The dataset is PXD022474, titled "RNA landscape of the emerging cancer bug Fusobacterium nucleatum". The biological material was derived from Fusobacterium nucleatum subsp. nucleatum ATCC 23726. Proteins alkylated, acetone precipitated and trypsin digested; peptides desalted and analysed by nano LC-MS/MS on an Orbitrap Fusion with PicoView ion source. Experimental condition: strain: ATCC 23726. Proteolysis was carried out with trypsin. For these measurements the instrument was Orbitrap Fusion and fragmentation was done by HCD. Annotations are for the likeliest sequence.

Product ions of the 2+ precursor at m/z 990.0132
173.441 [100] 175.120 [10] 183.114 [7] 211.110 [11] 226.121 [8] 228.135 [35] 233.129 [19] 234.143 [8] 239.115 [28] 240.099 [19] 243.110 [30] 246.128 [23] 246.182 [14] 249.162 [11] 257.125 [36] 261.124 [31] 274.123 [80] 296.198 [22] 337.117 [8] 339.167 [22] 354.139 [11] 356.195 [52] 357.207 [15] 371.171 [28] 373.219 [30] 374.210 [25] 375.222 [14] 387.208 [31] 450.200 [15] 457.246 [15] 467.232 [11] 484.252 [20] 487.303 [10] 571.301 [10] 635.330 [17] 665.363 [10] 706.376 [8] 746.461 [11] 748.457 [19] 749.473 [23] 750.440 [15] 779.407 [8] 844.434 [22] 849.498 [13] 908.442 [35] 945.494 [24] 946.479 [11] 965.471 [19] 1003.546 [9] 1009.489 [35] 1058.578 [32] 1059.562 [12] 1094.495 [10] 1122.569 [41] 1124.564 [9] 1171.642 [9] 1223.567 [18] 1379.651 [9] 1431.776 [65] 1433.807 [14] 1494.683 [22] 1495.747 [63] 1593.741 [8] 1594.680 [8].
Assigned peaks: 246.182 y2 +VK, 375.222 y3 +E, 908.442 y8, 1009.489 y9 +T, 1122.569 y10 +L, 228.135 b2 +IN, 356.195 b3 +Q, 484.252 b4 +Q, 945.494 y9-64, 1058.578 y10-64, 1431.776 y13-64, 211.110 b2-17, 339.167 b3-17, 467.232 b4-17, 374.210 internal-PYI
Ranking:
1. INQQPYILTGTDM[+15.9949]IEVK	secure, 99%
Modified residues: oxidation on M13
Theoretical neutral mass: 1978.0081 Da
Precursor mass error: +1.9 ppm
Share of listed intensity explained: 31%
Bond coverage: 8 of 16
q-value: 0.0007
Protein: Efflux ABC transporter, permease protein (HMPREF0397_0848, D5RCB3)
Organism: Fusobacterium nucleatum
Neutral mass: 1978.012 Da
Stretches of unproven order: I1-N2, P5-I7, G10-I14, V16-K17
Another precursor seems to contribute: IC[+57.0215]IVDGVEEGENGNFLSK/2 at m/z 990.47, with 234.143 y2, 274.123 b2, 387.208 b3, 665.363 y6, 779.407 y7, 965.471 y9, 1379.651 y13, 1494.683 y14, 1593.741 y15